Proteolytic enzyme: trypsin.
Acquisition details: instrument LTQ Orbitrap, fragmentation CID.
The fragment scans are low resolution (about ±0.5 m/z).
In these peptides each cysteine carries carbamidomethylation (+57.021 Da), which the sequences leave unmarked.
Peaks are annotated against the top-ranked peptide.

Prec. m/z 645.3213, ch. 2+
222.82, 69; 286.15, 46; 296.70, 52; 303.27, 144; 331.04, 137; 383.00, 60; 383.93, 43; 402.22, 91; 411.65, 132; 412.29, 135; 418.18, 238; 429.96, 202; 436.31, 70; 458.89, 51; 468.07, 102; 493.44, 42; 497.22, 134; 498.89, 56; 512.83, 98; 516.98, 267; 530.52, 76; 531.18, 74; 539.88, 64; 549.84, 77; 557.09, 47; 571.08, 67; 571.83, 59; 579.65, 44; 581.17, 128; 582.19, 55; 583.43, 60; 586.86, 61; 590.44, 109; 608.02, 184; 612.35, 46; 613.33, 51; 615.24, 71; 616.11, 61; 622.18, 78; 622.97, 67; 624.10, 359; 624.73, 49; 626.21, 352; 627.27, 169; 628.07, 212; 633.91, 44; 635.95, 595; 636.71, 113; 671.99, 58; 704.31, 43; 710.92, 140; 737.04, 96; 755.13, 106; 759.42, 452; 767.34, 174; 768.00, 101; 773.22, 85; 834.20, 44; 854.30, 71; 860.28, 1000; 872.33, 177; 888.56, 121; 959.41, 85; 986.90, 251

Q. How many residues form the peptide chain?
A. Number of residues: 13.

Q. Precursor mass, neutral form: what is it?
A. 1288.628 Da [(m/z − 1.00728) × 2].

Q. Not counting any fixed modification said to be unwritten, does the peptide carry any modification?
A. No.

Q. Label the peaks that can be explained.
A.
| m/z | ion |
|---|---|
| 303.27 | y3 |
| 418.18 | y4 |
| 516.98 | y5 |
| 759.42 | y7 |
| 860.28 | y8 |
| 959.41 | y9 |
| 581.17 | y11^2+ |
| 331.04 | b4 |
| 429.96 | b5 |
| 531.18 | b6 |
| 773.22 | b8 |
| 872.33 | b9 |
| 286.15 | y3-17 |
| 412.29 | b5-18 |
| 626.21 | b7-18 |
| 755.13 | b8-18 |
| 854.30 | b9-18 |
| 402.22 | a5 |
| 635.95 | precursor-18^2+ |
| 627.27 | b7-18 M+1 |

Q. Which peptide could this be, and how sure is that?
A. AGDSVTIEVDGAR
Match confidence: 0.99
Lower-ranked matches: n/a

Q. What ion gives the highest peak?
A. Ion: y8. m/z: 860.28. Corresponds to the last 8 residues (TIEVDGAR), charge 1+.

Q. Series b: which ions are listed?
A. b4, b5, b6, b8 and b9.

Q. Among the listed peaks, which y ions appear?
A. y3, y4, y5, y7, y8, y9 and y11.

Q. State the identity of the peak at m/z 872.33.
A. m/z 872.33, ion b9, the first 9 residues (AGDSVTIEV), charge 1+.